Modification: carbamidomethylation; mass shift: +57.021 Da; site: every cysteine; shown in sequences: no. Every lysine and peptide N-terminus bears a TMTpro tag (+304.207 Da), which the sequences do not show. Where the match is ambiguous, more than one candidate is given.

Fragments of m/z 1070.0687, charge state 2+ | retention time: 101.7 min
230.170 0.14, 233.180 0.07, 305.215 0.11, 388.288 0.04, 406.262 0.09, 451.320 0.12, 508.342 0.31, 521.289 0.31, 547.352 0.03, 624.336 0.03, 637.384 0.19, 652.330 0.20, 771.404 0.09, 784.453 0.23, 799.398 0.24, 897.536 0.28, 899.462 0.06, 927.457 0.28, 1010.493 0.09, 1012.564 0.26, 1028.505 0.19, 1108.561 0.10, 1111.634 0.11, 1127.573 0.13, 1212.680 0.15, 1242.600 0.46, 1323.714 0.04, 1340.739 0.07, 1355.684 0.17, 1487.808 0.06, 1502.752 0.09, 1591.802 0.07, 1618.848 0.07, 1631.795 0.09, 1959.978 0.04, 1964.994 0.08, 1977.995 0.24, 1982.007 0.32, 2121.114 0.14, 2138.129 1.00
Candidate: TDMFQTVDLFEGK
Assignment confidence: 99%
Lower-ranked matches: n/a
Modifications: only the fixed ones
Elemental formula: C84[13C]14H153N17[15N]4O29S
Monoisotopic mass: 2138.1215 Da
Precursor error: +0.6 ppm
Bond coverage: 12 of 12
Residues whose order the peaks leave open: none
Identified fragments: b8 = 1242.600 | b2 = 521.289 | y2 = 508.342 | y5 = 897.536 | b5 = 927.457 | y6 = 1012.564 | b4 = 799.398 | y4 = 784.453 | b3 = 652.330 | y3 = 637.384 | b6 = 1028.505 | b9 = 1355.684 | y8 = 1212.680 | b7 = 1127.573 | y1 = 451.320 | y7 = 1111.634 | tag ion = 305.215 | b6-H2O = 1010.493 | a4 = 771.404 | b10 = 1502.752 | b1 = 406.262 | b11 = 1631.795 | y9 = 1340.739 | y11 = 1618.848 | y10 = 1487.808 | a5 = 899.462 | y9-NH3 = 1323.714 | a3 = 624.336

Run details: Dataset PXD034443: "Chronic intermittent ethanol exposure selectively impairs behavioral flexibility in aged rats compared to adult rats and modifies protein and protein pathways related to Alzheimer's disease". Species: Rattus norvegicus. Digested with trypsin. Spectra from Q Exactive HF.